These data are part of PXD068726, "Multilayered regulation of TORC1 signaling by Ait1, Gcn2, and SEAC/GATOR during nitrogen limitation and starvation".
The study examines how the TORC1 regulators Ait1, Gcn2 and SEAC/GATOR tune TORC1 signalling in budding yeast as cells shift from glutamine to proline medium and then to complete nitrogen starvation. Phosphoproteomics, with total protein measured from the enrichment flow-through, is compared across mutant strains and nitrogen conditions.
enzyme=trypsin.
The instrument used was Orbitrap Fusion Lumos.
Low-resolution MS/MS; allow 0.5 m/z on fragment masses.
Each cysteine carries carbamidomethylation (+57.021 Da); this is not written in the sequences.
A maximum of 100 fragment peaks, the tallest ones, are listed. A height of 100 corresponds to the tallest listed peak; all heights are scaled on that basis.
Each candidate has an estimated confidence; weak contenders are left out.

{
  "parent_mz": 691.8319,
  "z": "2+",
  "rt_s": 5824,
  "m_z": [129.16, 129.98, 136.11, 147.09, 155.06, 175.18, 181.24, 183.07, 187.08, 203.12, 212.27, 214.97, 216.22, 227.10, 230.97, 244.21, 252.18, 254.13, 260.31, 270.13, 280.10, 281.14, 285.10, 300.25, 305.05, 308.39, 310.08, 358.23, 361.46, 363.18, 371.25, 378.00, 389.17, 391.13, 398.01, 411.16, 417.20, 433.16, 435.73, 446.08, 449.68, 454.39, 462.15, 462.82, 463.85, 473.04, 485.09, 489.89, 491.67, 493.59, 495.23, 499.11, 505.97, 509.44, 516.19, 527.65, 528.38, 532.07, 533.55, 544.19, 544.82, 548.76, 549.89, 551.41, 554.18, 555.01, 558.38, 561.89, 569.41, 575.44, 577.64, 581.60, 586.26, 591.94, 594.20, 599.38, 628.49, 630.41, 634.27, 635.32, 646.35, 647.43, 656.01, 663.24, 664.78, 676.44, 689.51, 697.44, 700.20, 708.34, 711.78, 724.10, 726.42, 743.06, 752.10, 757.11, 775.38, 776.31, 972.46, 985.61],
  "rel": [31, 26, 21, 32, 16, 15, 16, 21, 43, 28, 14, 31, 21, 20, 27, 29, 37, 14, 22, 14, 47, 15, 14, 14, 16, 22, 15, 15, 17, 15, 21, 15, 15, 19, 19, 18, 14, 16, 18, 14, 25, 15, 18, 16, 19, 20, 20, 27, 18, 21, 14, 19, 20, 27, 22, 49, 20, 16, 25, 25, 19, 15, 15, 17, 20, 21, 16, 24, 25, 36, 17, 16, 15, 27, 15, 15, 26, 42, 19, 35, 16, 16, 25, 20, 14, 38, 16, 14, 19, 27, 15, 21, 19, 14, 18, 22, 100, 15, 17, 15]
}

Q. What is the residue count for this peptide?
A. It contains 12 residues.

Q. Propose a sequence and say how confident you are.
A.
1. TES[Phospho]PLVTADEIK (prob. 98%)

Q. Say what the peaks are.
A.
y1-H2O	129.16
y1	147.09
a2	203.12
b2	230.97
y2	260.31
b3-H3PO4	300.25
y3	389.17
b3	398.01
b4	495.23
y5	575.44
y6	676.44
y7	775.38
y7 13C	776.31
y9	985.61

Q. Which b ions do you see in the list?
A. b2, b3 and b4.

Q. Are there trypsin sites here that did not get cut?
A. The peptide contains none.